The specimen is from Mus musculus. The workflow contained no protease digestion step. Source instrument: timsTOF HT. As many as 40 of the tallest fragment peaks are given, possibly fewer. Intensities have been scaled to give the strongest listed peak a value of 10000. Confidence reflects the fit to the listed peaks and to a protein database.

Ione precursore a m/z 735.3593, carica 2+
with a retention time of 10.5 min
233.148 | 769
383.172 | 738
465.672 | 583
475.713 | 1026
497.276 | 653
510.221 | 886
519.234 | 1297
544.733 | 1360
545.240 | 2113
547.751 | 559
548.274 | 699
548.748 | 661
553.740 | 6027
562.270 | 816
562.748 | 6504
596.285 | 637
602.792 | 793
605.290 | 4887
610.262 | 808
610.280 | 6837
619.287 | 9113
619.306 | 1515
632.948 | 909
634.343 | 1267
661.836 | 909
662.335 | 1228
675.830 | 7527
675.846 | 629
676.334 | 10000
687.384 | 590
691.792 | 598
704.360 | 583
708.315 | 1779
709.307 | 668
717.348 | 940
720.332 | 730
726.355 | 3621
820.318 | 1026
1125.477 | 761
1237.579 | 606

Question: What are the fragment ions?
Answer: 233.148 (y2 +LT) | 634.343 (y7) | 708.315 (b6) | 383.172 (b7 2+ +G) | 475.713 (b10 2+ +AGG) | 519.234 (b11 2+ +S) | 562.748 (b12 2+ +S) | 1237.579 (b13 +I) | 619.287 (b13 2+) | 675.830 (b14 2+ +L) | 548.274 (y12-NH3 2+) | 510.221 (b11-H2O 2+) | 553.740 (b12-H2O 2+) | 610.280 (b13-H2O 2+) | 726.355 (parent-H2O 2+) | 676.334 (b14 2+ isotope)

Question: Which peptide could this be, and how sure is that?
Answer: DNQRGHGAGGSSILT
ID confidence: 99%

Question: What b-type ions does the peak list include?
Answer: b6, b7, b10, b11, b12, b13 and b14.

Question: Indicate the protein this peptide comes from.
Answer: Pancreatic alpha-amylase 2a5 (Amy2a5, P00688), residues 312 to 326 (other genes whose proteins hold it: 3).